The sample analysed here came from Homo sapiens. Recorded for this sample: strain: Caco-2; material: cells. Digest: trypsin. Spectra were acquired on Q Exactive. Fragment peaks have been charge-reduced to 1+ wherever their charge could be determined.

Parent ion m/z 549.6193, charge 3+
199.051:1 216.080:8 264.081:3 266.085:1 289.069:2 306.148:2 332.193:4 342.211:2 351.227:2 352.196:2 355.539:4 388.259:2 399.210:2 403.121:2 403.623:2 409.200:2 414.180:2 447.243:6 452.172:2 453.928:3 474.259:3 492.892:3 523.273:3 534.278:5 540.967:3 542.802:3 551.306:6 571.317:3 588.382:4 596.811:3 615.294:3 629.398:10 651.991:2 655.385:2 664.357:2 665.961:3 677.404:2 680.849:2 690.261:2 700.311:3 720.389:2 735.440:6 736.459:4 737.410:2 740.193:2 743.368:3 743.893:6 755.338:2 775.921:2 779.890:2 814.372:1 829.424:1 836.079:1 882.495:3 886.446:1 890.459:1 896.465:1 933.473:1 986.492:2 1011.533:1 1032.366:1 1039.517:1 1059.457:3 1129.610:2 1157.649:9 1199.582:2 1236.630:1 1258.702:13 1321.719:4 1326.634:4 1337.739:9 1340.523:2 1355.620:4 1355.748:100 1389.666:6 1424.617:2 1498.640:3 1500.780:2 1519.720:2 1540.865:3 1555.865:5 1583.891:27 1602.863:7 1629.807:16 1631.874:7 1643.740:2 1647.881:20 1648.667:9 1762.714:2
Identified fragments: 264.081 a2+, 332.193 y3+, 588.382 y5+, 735.440 y6+, 743.893 y12++, 1059.457 b8+, 1157.649 y9+, 1258.702 y10+, 1337.739 y11-H2O+, 1355.620 b11-NH3+, 1355.748 y11+
Possible sequences:
* C[Carbamidomethyl]MPTFQFFKKGQK (probable)
Formula: C76H115N19O18S2 | Error: +15.3 ppm | Intensity explained: 37% | Backbone bonds with an ion: 7 of 12 | From protein: Thioredoxin (TXN, P10599) | Species: Homo sapiens | Measured neutral mass: 1645.836 Da